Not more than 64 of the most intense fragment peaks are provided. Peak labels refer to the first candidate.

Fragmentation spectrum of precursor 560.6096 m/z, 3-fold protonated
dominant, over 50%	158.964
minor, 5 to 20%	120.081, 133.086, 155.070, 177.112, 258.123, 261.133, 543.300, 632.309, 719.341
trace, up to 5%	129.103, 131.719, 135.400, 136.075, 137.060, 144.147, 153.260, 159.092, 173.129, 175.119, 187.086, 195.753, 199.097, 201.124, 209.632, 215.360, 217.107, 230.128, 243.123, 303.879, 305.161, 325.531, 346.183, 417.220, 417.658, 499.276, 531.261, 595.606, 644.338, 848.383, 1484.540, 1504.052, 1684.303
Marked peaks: 175.119 [y1 +R] | 346.183 [y3 +GN] | 417.220 [y4 +A] | 531.261 [y5 +N] | 632.309 [y6 +T] | 719.341 [y7 +S] | 848.383 [y8 +E] | 258.123 [b2 +AW] | 230.128 [a2] | 120.081 [imm. F] | 159.092 [imm. W]
Best candidate: AWISLFNESTNAGNR
Chance of being right: 99%
Mods: none
Explained intensity: 22%
Organism: Candidatus Nitrosocaldus
Neutral mass: 1678.807 Da

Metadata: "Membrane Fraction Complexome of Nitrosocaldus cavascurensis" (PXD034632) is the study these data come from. The sample was sourced from Candidatus Nitrosocaldus cavascurensis. Experimental condition: material: cell membrane fraction; medium: freshwater medium with 1 mM ammonium chloride and 1 mM pyruvate; setting: bioreactor batch culture at 68 °C, pH 7.0; extract: n-dodecyl-beta-D-maltoside solubilized membrane proteins, blue-native PAGE gel bands. Proteins were digested with trypsin. MS instrument: Q Exactive HF. Where isotope peaks gave a fragment's charge, it was converted to its singly charged m/z.